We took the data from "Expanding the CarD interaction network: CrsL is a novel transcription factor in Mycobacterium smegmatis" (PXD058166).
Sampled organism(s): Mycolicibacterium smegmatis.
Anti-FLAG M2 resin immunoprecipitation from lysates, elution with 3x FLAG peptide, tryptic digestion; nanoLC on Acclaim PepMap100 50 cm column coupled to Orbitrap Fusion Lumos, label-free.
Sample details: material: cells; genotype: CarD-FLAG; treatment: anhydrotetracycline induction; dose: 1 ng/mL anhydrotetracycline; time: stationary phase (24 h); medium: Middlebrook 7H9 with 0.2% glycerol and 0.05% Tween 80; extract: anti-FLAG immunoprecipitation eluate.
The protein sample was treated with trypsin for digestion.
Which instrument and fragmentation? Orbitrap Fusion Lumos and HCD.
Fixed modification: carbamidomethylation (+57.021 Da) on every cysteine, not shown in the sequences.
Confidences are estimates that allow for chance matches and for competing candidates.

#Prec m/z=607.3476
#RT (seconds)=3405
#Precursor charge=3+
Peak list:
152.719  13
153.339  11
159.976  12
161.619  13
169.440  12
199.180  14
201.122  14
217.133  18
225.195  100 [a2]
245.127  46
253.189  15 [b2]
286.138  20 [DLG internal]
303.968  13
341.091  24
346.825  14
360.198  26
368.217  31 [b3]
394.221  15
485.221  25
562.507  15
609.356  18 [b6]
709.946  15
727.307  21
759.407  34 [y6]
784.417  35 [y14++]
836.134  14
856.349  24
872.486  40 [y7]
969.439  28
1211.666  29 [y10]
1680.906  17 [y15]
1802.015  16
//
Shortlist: {"[+26.0157]-LIDLGAPEIIVNNEKR": 0.30, "none of these": 0.70}
Neutral mass: 1819.021 Da